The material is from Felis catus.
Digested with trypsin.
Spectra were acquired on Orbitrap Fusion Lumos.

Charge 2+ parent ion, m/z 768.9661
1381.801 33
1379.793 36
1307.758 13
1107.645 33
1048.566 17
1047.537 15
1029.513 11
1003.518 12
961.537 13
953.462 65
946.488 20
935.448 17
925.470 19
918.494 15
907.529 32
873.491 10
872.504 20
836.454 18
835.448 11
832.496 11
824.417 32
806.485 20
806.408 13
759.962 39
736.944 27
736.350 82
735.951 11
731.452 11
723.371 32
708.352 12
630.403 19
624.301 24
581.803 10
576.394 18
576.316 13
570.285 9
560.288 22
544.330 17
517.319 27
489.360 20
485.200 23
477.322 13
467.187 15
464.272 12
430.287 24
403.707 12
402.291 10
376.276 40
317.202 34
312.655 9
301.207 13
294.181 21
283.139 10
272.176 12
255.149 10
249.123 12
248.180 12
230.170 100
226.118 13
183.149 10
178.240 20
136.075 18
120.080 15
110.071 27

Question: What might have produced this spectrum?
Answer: (tmt)-SISITTESLK(tmt), very strong

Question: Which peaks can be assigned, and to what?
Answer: y1 (376.28), y2 (489.36), y3 (576.39), y5 (806.49), y6 (907.53), y8 (1107.65), b1 (317.20), b2 (430.29), b3 (517.32), b4 (630.40), b5 (731.45), b6 (832.50), b7 (961.54), b8 (1048.57), a2 (402.29), precursor-H2O(2+) (759.96), intact tag (230.17)

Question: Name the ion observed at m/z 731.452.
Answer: m/z 731.452 is labelled b5, which refers to the first 5 residues (SISIT), charge 1+.

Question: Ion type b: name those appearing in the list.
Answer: b1, b2, b3, b4, b5, b6, b7 and b8.